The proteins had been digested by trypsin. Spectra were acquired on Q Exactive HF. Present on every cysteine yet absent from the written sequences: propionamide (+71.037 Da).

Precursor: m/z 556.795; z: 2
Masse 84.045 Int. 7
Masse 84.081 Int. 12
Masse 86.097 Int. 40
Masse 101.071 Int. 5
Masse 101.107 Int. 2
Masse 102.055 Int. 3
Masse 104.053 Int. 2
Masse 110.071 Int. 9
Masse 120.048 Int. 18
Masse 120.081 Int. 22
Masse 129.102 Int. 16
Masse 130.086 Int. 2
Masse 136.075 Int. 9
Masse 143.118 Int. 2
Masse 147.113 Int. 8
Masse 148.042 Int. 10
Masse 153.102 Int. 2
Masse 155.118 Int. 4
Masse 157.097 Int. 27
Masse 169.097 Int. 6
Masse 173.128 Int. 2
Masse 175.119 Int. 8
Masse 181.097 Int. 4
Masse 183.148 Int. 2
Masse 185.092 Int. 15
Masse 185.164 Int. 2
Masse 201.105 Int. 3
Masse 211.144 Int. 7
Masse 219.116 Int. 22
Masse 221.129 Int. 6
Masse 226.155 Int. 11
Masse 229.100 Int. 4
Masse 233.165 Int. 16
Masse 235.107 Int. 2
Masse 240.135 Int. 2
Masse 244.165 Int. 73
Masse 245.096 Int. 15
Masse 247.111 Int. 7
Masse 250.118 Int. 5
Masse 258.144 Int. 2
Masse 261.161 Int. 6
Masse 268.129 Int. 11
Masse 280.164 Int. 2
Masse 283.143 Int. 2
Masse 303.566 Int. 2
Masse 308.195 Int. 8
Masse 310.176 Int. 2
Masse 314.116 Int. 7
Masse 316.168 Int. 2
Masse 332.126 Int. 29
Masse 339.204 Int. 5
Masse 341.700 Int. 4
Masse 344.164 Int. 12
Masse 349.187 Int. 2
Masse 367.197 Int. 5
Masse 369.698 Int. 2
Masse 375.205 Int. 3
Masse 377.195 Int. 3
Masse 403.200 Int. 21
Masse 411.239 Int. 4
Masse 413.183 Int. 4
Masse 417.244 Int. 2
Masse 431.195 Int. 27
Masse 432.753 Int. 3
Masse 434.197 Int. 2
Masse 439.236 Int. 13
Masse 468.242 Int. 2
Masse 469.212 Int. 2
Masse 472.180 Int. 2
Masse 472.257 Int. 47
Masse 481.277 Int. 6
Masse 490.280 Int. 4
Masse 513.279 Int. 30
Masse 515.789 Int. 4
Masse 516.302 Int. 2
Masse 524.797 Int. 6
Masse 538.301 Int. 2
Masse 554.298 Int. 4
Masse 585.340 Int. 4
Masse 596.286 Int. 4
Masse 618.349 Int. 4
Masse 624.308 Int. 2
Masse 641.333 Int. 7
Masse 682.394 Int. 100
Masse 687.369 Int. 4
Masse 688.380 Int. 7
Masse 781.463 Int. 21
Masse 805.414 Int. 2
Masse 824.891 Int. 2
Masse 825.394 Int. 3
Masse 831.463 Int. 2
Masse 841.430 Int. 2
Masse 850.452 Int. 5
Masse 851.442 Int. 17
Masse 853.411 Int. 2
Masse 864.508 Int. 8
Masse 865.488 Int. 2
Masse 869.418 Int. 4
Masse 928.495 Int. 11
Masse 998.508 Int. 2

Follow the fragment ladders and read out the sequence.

Precursor record: m/z 556.795 | charge 2+ | neutral mass 1111.575 Da.

The y ions, taken from the C-terminus, build up from water plus a proton (19.018):
y1 147.113: +128.095 = K
y2 244.165: +97.052 = P
y3 375.205: +131.040 = M
y4 472.257: +97.052 = P
y5 585.340: +113.083 = L/I
y6 682.394: +97.054 = P
y7 781.463: +99.069 = V
y8 928.495: +147.032 = M(+15.99)
From the last y ion up to MH+: 184.09 = a gap (could be P + S, in either order)

b series read N-terminus first; origin at a proton (1.007):
b2 185.092: +184.085 = a gap (could be P + S, in either order)
b3 332.126: +147.034 = M(+15.99)
b4 431.195: +99.069 = V
b6 641.333: +210.138 = a gap (could be L/I + P, in either order)
b8 869.418: +228.085 = a gap (could be M + P, or N + N, in either order)
Between the last b ion and the whole peptide (MH+ - H2O): 225.15 = a gap (could be K + P, in either order)

So far the sequence reads <184.085>M(ox)VPLPMPK, with masses in place of the unread parts. Mass does not tell L from I, so L stands for either.

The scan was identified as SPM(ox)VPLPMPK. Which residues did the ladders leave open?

184.085: SP, 184.085 by calculation
The peptide's calculated mass is 1111.577 Da.

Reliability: high, 99%
Peak identities:
682.394 y6
244.165 y2
472.257 y4
86.097 immonium L/I
513.279 y9(2+)
332.126 b3
157.097 a2
431.195 b4
219.116 M(ox)V-CO internal
781.463 y7
403.200 a4
129.102 y1-H2O
185.092 b2
245.096 PM(ox) internal
439.236 PLPM internal
84.081 immonium K-NH3
344.164 PM(ox)V internal
226.155 y2-H2O
928.495 y8
268.129 b3-CH4SO
147.113 y1
308.195 PLP internal
314.116 b3-H2O
211.144 PL internal
247.111 M(ox)V internal
641.333 b6
524.797 prec-CH4SO(2+)
481.277 y9-CH4SO(2+)
367.197 b4-CH4SO
554.298 PM(ox)VPL internal
229.100 PM internal
585.340 y5
413.183 b4-H2O
869.418 b8
341.700 y6(2+)
201.105 PM-CO internal
375.205 y3
183.148 PL-CO internal
841.430 a8
104.053 immonium M
130.086 y1-NH3
101.107 immonium K